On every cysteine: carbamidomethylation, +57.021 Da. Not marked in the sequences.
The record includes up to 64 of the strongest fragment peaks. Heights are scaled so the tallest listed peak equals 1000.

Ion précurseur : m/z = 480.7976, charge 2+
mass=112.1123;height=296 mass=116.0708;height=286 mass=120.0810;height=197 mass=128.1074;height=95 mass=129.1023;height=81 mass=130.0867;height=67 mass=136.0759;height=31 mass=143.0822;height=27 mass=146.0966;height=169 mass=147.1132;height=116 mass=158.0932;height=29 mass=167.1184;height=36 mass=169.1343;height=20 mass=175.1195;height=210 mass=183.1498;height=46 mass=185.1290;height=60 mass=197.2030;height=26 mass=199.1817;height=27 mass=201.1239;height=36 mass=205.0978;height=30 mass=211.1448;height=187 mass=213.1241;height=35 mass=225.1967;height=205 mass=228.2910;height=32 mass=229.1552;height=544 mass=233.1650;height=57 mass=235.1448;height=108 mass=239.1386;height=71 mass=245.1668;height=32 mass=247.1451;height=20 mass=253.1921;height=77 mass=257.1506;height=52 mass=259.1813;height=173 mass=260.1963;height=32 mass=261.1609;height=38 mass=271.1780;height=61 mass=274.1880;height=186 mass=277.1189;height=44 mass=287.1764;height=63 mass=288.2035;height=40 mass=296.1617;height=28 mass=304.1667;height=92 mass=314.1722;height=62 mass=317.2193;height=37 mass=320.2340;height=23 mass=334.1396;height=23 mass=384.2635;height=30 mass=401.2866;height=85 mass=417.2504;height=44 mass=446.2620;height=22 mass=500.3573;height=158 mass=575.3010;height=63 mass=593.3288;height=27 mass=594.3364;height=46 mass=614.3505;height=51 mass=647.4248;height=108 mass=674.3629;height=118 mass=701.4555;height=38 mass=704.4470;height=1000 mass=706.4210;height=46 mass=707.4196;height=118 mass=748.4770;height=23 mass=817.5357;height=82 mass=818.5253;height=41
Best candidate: [Acetyl]-TLGFVLLR (0.85)
Modified residues: acetylation on the N-terminus
Molecular formula: C46H77N11O11
Mass error: +0.3 ppm
Matched intensity: 51%
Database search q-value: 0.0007
Source protein: Sm protein B (778458, Q2F5W1)
Position in protein: 66-73
Taxon: Bombyx mori
Peak annotations: 116.0708 [a1], 120.0810 [immonium F], 158.0932 [y1-NH3], 175.1195 [y1], 205.0978 [GF internal], 229.1552 [a2], 239.1386 [b2-H2O], 247.1451 [FV internal], 257.1506 [b2], 271.1780 [y2-NH3], 288.2035 [y2], 296.1617 [b3-H2O], 304.1667 [GFV internal], 314.1722 [b3], 384.2635 [y3-NH3], 401.2866 [y3], 417.2504 [LGFV internal], 500.3573 [y4], 647.4248 [y5], 704.4470 [y6], 817.5357 [y7]

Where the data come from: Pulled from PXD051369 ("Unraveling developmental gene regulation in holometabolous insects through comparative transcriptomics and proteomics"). Source species: Bombyx mori. Sample conditions: material: whole animal; time: pupa, day 3 post-pupation; stage: pupa. Proteolysis: trypsin. Instrument: Orbitrap Exploris 480; fragmentation: HCD.